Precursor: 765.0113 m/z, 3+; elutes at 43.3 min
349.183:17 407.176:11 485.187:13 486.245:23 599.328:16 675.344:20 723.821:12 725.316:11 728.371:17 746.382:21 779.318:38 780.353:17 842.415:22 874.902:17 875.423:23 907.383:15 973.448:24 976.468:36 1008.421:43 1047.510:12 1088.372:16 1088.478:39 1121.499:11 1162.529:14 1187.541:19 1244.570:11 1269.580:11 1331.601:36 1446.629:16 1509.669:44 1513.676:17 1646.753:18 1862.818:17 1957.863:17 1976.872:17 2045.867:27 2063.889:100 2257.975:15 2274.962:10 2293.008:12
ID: TQSNDTSLDSGVDMNELHSSR
Confidence: 99%
Mods: none
Precursor mass error: +8.6 ppm
Matched intensity: 53%
Bond coverage: 16 of 20
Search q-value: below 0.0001
From protein: Protein FAM171B (FAM171B, Q6P995)
Protein positions: 698-718
Organism: Homo sapiens
Fragment ions: 349.183 -> y3+; 486.245 -> y4+; 599.328 -> y5+; 723.821 -> y13++; 728.371 -> y6+; 780.353 -> y14++; 842.415 -> y7+; 973.448 -> y8+; 1088.478 -> y9+; 1187.541 -> y10+; 1244.570 -> y11+; 1331.601 -> y12+; 1446.629 -> y13+; 1646.753 -> y15+; 1862.818 -> y17+; 1976.872 -> y18+; 2045.867 -> y19-H2O+; 2063.889 -> y19+; 2293.008 -> prec+

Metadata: organism=Homo sapiens. Sample conditions: material: cerebral cortex; clinical group: Alzheimer disease; extract: sarkosyl-insoluble fraction. Enzyme: trypsin. The instrument in this experiment was timsTOF Pro.